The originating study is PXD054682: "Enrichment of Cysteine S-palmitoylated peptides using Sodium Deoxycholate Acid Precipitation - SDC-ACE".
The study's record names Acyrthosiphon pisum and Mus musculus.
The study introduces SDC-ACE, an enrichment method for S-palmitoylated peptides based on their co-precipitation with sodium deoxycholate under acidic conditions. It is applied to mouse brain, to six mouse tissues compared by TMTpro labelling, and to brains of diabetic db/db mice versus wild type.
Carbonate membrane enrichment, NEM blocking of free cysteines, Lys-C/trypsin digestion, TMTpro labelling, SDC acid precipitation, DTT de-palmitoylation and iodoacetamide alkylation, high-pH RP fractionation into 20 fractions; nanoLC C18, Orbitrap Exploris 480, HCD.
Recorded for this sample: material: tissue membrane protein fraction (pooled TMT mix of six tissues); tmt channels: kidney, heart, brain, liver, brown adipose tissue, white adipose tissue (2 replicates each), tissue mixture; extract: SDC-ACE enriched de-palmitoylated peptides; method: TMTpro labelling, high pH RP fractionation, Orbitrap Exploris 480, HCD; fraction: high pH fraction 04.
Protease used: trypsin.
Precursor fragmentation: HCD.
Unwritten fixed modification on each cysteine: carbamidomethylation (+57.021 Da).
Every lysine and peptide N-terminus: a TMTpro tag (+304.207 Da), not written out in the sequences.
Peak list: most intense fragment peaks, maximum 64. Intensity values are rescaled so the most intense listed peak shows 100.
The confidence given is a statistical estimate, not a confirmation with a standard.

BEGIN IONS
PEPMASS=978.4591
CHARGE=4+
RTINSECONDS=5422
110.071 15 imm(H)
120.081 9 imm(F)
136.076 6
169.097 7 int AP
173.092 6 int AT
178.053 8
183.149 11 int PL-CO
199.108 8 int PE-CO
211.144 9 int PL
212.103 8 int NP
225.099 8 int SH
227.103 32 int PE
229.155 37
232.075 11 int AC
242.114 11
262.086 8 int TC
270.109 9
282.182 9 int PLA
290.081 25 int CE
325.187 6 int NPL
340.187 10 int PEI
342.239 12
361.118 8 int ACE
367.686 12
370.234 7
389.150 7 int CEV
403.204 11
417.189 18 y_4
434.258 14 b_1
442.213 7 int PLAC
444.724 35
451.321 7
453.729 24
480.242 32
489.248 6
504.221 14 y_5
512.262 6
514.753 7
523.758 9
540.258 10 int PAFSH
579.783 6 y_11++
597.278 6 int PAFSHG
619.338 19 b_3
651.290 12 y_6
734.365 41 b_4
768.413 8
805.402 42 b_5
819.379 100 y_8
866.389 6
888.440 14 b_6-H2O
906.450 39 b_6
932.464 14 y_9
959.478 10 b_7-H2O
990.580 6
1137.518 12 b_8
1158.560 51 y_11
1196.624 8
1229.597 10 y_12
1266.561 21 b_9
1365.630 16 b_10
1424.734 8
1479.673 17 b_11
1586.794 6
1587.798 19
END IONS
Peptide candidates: {"EGQDATACEVNPLACLSQTATCAPEIPAFSHGGF": 0.90}
Modifications: only the fixed ones; Elemental formula: C160[13C]7H257N43[15N]2O57S3; Error: +3.6 ppm; Explained intensity: 70%; Bond coverage: 16 of 33; Protein match: Amine oxidase [copper-containing] 3 (Aoc3, O70423); Position in protein: 727-760; Organism: Mus musculus; Specificity: one end was not made by the enzyme